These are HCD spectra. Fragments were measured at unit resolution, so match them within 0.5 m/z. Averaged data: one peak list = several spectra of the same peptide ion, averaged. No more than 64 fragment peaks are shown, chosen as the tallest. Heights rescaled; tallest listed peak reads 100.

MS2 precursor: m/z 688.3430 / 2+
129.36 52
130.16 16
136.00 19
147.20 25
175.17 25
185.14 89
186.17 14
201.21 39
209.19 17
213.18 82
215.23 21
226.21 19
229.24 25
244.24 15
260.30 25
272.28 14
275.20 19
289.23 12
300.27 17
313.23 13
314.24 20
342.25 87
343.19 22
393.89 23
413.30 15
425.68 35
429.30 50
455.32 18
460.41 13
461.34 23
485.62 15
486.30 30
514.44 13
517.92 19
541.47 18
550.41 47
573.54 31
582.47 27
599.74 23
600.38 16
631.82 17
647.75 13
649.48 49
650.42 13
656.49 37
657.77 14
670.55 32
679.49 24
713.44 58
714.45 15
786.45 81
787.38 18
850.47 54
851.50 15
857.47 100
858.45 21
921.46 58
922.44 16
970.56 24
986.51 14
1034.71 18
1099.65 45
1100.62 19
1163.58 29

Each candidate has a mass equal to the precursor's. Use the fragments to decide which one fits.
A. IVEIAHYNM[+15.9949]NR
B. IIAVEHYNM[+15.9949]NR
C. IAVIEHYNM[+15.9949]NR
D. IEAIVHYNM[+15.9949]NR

Candidate A, IVEIAHYNM[+15.9949]NR.

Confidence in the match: 99%
Marked peaks: 136.00 Imm-Y; 175.17 y1; 185.14 a2; 213.18 b2; 289.23 y2; 314.24 a3; 342.25 b3; 425.68 y6++; 455.32 b4; 461.34 y7++; 517.92 y8++; 550.41 y4; 582.47 y9++; 631.82 y10++; 679.49 prec-H2O++; 713.44 y5; 714.45 y5 isotope; 850.47 y6; 851.50 y6 isotope; 921.46 y7; 922.44 y7 isotope; 1163.58 y9